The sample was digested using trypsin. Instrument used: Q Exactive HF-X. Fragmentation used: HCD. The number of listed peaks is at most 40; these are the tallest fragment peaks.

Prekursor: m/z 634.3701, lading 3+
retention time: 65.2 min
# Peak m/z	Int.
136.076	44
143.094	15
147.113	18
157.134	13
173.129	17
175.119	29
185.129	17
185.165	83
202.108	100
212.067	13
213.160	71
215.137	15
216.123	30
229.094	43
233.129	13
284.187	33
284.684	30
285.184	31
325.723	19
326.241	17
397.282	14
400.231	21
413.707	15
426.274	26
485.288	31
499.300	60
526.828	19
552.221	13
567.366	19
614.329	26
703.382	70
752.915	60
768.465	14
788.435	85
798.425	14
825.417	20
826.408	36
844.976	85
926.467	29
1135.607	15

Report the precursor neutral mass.
1900.088 Da, found by subtracting 1.00728 from the m/z and multiplying the difference by 3.

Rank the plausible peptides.
VIIAVGGRPVIPDDVPGAR
Certainty: 0.99

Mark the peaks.
* 175.119 = y1
* 400.231 = y4
* 499.300 = y5
* 614.329 = y6
* 826.408 = y8
* 413.707 = y8++
* 1135.607 = y11
* 703.382 = y14++
* 752.915 = y15++
* 788.435 = y16++
* 844.976 = y17++
* 213.160 = b2
* 326.241 = b3
* 397.282 = b4
* 185.165 = a2
* 157.134 = int(IA-CO)
* 185.129 = int(IA)

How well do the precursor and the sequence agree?
The m/z should be 634.3704 in theory, so the error is -0.5 ppm.